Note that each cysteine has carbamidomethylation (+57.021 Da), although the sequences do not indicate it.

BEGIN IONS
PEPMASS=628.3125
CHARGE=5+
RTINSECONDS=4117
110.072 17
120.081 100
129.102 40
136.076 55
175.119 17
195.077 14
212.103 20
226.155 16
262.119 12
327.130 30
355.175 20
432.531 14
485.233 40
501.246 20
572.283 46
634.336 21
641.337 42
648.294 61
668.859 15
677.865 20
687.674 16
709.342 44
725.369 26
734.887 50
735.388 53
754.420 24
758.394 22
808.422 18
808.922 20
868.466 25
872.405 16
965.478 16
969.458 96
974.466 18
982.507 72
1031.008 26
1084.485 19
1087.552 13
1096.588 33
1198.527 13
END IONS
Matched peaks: 110.072 is H immonium, 120.081 is F immonium, 136.076 is Y immonium, 175.119 is y1, 212.103 is internal NP, 226.155 is internal PK, 262.119 is internal FN, 327.130 is internal PND, 355.175 is y5++, 432.531 is y10+++, 485.233 is y7++, 501.246 is y3, 572.283 is y4, 634.336 is internal PKFNF, 641.337 is b5, 648.294 is y10++, 668.859 is b11-H2O++, 677.865 is b11++, 709.342 is y5, 734.887 is b12++, 735.388 is b12++ isotope, 754.420 is b6, 808.422 is b13++, 808.922 is b13++ isotope, 868.466 is b7, 872.405 is y6, 965.478 is b8-NH3, 969.458 is y7, 982.507 is b8, 1084.485 is y8, 1198.527 is y9
Proposed peptide: IRQNEINNPKFNFLNPNDPYHAYYR (0.99)
Mods: none | Formula: C143H205N41O40 | Theoretical neutral mass: 3136.5268 Da | Cleavages seen: 16 of 24 | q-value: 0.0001 | Observed mass: 3136.526 Da | Stretches of unproven order: I1-E5, P9-F11, L14-N15

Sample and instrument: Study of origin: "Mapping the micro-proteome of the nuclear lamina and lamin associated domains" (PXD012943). Organism(s): Mus musculus. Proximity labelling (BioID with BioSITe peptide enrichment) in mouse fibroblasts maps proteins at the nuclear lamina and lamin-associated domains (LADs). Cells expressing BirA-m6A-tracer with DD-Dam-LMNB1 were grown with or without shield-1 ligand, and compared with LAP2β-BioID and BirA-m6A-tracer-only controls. The proteins were cleaved with trypsin. MS/MS on LTQ Orbitrap, fragmentation by HCD.